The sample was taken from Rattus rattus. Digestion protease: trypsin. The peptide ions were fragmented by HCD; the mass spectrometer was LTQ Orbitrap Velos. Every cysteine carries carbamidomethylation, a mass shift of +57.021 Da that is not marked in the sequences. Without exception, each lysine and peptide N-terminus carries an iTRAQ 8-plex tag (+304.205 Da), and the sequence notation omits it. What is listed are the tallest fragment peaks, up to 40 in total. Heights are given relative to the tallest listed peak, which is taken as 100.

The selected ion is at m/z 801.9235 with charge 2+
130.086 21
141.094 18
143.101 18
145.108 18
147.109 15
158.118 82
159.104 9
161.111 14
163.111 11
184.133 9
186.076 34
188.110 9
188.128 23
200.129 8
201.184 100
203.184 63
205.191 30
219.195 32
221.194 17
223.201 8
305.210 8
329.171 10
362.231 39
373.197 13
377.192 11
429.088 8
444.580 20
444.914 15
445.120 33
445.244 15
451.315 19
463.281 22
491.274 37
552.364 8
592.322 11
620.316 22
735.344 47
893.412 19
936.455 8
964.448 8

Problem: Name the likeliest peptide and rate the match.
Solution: GEEDTGASTK
Confidence in the match: very strong

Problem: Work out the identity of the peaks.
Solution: 735.344 b(4); 362.231 b(1); 491.274 b(2); 620.316 b(3); 463.281 a(2); 451.315 y(1); 893.412 b(6); 592.322 a(3); 964.448 b(7); 305.210 whole tag; 552.364 y(2); 936.455 a(7)